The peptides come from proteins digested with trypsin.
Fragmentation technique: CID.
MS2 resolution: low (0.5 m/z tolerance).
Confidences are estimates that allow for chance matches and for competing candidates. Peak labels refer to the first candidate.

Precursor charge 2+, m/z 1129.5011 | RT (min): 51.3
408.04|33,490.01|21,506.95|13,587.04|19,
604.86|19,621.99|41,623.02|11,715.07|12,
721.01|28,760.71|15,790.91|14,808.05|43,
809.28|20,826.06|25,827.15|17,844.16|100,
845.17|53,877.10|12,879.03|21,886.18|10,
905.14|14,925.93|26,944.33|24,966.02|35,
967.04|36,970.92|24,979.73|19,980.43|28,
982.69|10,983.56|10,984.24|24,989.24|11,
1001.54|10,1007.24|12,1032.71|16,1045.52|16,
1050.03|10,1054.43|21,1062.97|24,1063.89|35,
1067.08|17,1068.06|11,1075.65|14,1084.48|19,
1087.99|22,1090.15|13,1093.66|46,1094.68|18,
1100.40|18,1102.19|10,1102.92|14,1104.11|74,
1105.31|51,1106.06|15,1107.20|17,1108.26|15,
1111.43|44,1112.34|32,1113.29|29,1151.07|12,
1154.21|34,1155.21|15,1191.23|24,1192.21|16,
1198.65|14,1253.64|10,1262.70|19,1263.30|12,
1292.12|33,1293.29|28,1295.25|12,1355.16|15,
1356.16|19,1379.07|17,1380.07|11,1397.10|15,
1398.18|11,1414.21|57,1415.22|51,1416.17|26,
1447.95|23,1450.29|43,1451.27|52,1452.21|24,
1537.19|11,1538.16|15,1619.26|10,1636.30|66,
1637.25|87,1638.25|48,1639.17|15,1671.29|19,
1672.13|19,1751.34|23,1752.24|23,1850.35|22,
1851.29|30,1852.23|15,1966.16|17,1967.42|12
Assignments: y3 = 408.04; y4-NH3 = 490.01; y4 = 506.95; b5 = 587.04; y5-NH3 = 604.86; y5 = 621.99; y5 iso1 = 623.02; b6 = 715.07; y6 = 721.01; y7 = 808.05; b7-H2O = 826.06; b7 = 844.16; b7 iso1 = 845.17; y8 = 879.03; y17++ = 944.33; y9 = 966.02; y18++ = 979.73; y10 = 1067.08; y10 iso1 = 1068.06; b9 = 1104.11; y11 = 1154.21; y11 iso1 = 1155.21; b10 = 1191.23; b10 iso1 = 1192.21; y13 = 1414.21; y13 iso1 = 1415.22; b13 = 1450.29; b15 = 1636.30; y15 = 1671.29; y15 iso1 = 1672.13
Sequence: WLATDKEPYSTSASVDVDC(cam)N - 0.99
Mods: carbamidomethylation on C19; Error: +1.4 ppm; Intensity explained: 40%; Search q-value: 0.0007; Measured neutral mass: 2256.988 Da; Peptide ends: one end was not made by the enzyme